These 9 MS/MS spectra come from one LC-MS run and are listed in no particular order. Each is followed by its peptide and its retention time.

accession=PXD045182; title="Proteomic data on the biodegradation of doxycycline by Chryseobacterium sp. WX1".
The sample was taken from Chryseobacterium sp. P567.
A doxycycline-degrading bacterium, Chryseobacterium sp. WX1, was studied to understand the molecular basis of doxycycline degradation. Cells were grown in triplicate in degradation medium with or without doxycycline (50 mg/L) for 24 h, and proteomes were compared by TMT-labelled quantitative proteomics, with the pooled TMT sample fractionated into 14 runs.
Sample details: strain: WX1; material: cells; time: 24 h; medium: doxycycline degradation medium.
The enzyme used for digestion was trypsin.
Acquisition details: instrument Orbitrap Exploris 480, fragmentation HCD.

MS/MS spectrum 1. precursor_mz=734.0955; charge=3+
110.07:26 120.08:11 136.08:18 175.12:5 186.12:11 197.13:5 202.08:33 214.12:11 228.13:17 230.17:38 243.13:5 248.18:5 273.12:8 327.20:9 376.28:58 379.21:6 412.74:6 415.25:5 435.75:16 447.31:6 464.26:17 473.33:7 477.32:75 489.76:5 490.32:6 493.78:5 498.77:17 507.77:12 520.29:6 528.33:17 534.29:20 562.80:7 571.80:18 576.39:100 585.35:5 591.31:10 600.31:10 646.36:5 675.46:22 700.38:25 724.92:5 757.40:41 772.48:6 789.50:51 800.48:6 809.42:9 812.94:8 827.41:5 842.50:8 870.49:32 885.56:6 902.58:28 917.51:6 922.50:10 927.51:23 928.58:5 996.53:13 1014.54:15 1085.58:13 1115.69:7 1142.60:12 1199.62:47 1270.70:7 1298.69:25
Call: (tmt)-QGIGDGLGSAGGVINVVTK(tmt)
Chance of being right: 99%
Assignments: y1 376.28; y2 477.32; y3 576.39; y4 675.46; y5 789.50; y6 902.58; y9 1115.69; b2 415.25; b3 528.33; b4 585.35; b5 700.38; b6 757.40; b7 870.49; b8 927.51; b9 1014.54; b10 1085.58; b11 1142.60; b12 1199.62; b13 1298.69; y5-NH3 772.48; y6-NH3 885.56; b9-H2O 996.53; a7 842.50; a13 1270.70; int. NV-CO 186.12; int. NV 214.12; int. IN 228.13; int. GSAG 273.12; int. VIN 327.20; intact tag 230.17
tR = 37.2 min

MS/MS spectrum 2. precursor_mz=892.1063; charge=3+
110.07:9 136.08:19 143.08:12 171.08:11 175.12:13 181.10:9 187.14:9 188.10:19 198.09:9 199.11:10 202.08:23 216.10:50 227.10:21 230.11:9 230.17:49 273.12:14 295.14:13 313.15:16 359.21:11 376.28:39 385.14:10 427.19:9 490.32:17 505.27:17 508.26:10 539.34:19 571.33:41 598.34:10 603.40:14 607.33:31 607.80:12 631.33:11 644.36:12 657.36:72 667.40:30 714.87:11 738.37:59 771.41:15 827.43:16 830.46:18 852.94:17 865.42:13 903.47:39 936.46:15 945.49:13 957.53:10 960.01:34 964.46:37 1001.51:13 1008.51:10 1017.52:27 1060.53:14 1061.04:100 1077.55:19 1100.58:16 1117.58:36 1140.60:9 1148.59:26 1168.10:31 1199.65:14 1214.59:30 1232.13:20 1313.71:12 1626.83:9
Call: (tmt)-DYVMPELAPTNPGN(deam)DYGAYK(tmt)
Chance of being right: 98%
Assignments: y1 376.28; y2 539.34; y4 667.40; y5 830.46; y6 945.49; y9 1214.59; y9(2+) 607.80; b2 508.26; b3 607.33; b4 738.37; b6 964.46; b7 1077.55; b8 1148.59; int. PTN-H2O 295.14; int. PTN 313.15; int. PGN(deam)D 385.14; immonium Y 136.08; intact tag 230.17
tR = 37.1 min

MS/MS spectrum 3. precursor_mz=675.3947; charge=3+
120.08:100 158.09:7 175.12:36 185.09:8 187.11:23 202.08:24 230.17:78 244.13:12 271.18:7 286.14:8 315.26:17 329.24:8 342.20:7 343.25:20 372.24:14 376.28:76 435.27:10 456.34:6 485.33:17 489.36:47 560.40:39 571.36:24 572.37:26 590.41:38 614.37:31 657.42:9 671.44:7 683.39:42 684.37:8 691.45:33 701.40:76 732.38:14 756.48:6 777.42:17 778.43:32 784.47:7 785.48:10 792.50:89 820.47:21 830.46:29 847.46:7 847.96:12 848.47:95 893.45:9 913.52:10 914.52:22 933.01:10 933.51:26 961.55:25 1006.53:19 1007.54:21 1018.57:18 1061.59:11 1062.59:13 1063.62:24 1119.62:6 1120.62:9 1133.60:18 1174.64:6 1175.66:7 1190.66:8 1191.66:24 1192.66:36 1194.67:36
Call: (tmt)-AALESFIGN(deam)VTTTLK(tmt)
Chance of being right: 99%
Assignments: y1 376.28; y2 489.36; y3 590.41; y4 691.45; y5 792.50; y8 1063.62; b2 372.24; b3 485.33; b4 614.37; b5 701.40; b6 848.47; b7 961.55; b8 1018.57; b9 1133.60; b5-H2O 683.39; b6-H2O 830.46; a6 820.47; int. IGN(deam) 286.14; immonium F 120.08; intact tag 230.17
tR = 41.5 min

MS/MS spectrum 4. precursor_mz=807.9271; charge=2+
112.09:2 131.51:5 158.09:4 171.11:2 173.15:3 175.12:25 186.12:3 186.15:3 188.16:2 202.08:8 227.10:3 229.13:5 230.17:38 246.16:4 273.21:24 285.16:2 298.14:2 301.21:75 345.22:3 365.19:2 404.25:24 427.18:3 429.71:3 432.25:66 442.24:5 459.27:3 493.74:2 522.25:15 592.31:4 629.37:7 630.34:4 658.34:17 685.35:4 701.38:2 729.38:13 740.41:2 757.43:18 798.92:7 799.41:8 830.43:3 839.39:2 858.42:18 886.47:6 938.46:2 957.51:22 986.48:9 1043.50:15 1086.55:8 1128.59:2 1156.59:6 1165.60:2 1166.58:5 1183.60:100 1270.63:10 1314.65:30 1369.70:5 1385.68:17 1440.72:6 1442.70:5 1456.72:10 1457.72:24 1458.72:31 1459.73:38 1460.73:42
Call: (tmt)-AMPEAEQGLNVAR
Chance of being right: 99%
Assignments: y1 175.12; y2 246.16; y3 345.22; y4 459.27; y6 629.37; y7 757.43; y8 886.47; y9 957.51; y10 1086.55; y11 1183.60; y11(2+) 592.31; y12 1314.65; b1 301.21; b2 432.25; b4 658.34; b5 729.38; b6 858.42; b7 986.48; b8 1043.50; b9 1156.59; b10 1270.63; b11 1369.70; y1-NH3 158.09; y2-NH3 229.13; y4-NH3 442.24; y7-NH3 740.41; y11-H2O 1165.60; y11-NH3 1166.58; a1 273.21; a2 404.25; a4 630.34; a5 701.38; a6 830.43; a9 1128.59; prec-H2O(2+) 798.92; prec-NH3(2+) 799.41; int. GL 171.11; int. PE 227.10; int. GLN 285.16; int. PEA 298.14; int. PEAE 427.18; immonium R-NH3 112.09; intact tag 230.17
tR = 25.1 min

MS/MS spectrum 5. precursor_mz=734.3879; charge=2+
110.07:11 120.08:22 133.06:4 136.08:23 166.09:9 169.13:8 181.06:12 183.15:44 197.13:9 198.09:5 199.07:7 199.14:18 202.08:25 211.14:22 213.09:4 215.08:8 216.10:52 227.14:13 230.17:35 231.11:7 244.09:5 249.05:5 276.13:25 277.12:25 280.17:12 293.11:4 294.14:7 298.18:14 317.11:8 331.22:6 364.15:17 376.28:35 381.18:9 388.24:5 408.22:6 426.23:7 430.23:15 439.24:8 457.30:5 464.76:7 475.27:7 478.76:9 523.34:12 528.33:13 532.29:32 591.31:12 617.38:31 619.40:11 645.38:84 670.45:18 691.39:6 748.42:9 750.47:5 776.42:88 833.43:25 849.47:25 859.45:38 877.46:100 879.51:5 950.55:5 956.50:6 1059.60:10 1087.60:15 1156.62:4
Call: (tmt)-TGSGIMTPISQF
Chance of being right: 99%
Assignments: y1 166.09; y2 294.14; y3 381.18; y5 591.31; b1 331.22; b2 388.24; b3 475.27; b4 532.29; b5 645.38; b6 776.42; b7 877.46; b9 1087.60; y2-H2O 276.13; y2-NH3 277.12; y3-NH3 364.15; b7-H2O 859.45; b8-H2O 956.50; b10-H2O 1156.62; a5 617.38; a6 748.42; a7 849.47; a9 1059.60; int. PI-CO 183.15; int. SQ-H2O 198.09; int. PI 211.14; int. SQ 216.10; int. PIS-H2O 280.17; int. PIS 298.18; int. PISQ 426.23; immonium F 120.08; intact tag 230.17
tR = 38.9 min

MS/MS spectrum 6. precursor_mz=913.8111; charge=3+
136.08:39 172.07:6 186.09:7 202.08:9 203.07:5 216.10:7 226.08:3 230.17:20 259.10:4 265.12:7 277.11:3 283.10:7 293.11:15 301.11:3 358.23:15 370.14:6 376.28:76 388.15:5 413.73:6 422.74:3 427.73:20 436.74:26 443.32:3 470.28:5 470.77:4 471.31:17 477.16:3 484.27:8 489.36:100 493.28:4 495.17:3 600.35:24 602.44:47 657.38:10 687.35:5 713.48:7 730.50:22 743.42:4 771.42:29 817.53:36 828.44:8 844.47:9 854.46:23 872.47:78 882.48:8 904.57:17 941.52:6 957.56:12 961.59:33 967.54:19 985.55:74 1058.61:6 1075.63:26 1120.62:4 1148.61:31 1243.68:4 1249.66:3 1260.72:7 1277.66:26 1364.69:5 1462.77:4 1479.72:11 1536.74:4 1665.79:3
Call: (tmt)-QIEGNTIYESDGQNGSSQILK(tmt)
Chance of being right: 99%
Assignments: y1 376.28; y2 489.36; y3 602.44; y4 730.50; y5 817.53; y6 904.57; y7 961.59; y8 1075.63; y10 1260.72; y12 1462.77; b1 358.23; b2 471.31; b3 600.35; b4 657.38; b5 771.42; b6 872.47; b7 985.55; b8 1148.61; b9 1277.66; b10 1364.69; b11 1479.72; b12 1536.74; y4-NH3 713.48; y8-NH3 1058.61; y10-NH3 1243.68; b6-H2O 854.46; b7-H2O 967.54; a2 443.32; a5 743.42; a6 844.47; a7 957.56; a8 1120.62; a9 1249.66; int. GN 172.07; int. GQ 186.09; int. SD 203.07; int. NT 216.10; int. NGS 259.10; int. YE-CO 265.12; int. EGN-H2O 283.10; int. YE 293.11; int. EGN 301.11; int. SDGQ 388.15; int. YESD 495.17; immonium Y 136.08; intact tag 230.17
tR = 30.4 min

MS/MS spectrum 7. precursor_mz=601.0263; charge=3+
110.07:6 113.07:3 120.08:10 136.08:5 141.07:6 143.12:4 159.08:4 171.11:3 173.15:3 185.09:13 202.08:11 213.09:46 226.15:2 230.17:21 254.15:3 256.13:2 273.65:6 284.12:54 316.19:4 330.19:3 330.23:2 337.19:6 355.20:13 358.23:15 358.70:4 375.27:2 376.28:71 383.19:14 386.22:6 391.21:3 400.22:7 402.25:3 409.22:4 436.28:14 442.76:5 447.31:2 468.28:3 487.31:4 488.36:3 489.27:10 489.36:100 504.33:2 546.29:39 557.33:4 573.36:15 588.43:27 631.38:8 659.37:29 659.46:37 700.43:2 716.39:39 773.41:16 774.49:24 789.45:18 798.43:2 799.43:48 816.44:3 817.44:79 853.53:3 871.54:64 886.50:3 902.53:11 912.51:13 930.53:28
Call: (tmt)-QMGIGTIPDAVLK(tmt)
Chance of being right: 99%
Assignments: y1 376.28; y2 489.36; y3 588.43; y4 659.46; y4(2+) 330.23; y5 774.49; y6 871.54; y6(2+) 436.28; b1 358.23; b2 489.27; b3 546.29; b4 659.37; b5 716.39; b6 817.44; b7 930.53; y6-H2O 853.53; b6-H2O 799.43; b7-H2O 912.51; a4 631.38; a6 789.45; a7 902.53; int. GT-H2O 141.07; int. GI-CO 143.12; int. GT 159.08; int. GI 171.11; int. PD-CO 185.09; int. PD 213.09; int. PDA 284.12; int. PDAV 383.19; intact tag 230.17
tR = 38.5 min

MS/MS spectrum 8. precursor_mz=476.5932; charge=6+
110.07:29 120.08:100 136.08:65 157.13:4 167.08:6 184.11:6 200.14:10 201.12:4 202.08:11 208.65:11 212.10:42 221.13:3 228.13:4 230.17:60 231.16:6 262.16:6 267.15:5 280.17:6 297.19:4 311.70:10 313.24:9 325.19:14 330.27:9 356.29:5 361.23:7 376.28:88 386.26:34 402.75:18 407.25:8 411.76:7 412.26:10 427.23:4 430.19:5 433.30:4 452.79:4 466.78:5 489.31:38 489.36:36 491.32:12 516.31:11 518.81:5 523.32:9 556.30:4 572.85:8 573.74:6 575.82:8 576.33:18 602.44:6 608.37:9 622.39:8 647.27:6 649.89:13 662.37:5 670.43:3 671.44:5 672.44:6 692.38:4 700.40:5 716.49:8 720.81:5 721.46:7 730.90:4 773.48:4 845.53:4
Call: MK(tmt)PNIFFTADHHFGHENIIK(tmt)
Chance of being right: 99%
Assignments: y1 376.28; y2 489.36; y3 602.44; y4 716.49; y5 845.53; y9(2+) 662.37; y10(2+) 730.90; b2 489.31; b4 700.40; b5(2+) 407.25; int. PNI 325.19; immonium H 110.07; immonium F 120.08; intact tag 230.17
tR = 31.1 min

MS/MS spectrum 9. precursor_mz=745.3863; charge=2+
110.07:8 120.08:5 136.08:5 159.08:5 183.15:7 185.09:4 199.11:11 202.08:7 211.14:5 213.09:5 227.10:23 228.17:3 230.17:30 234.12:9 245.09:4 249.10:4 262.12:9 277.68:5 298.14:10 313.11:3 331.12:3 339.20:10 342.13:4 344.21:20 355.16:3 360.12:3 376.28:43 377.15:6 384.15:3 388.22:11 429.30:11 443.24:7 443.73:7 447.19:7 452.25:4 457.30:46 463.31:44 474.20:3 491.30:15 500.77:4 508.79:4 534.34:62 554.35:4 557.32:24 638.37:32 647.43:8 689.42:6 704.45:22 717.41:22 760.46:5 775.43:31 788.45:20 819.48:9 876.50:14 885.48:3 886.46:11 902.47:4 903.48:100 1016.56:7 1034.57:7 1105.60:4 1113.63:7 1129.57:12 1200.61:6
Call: NFDPLQHFDK(tmt)
Chance of being right: 99%
Assignments: y1 376.28; y2 491.30; y3 638.37; y4 775.43; y5(2+) 452.25; y6(2+) 508.79; y7 1113.63; y7(2+) 557.32; b2 262.12; b3 377.15; b4 474.20; y5-H2O 885.48; y5-NH3 886.46; y5-H2O(2+) 443.24; y5-NH3(2+) 443.73; b2-NH3 245.09; b3-NH3 360.12; a2 234.12; int. PL-CO 183.15; int. DP-CO 185.09; int. PL 211.14; int. DP 213.09; int. PLQ 339.20; immonium H 110.07; immonium F 120.08; intact tag 230.17
tR = 30.8 min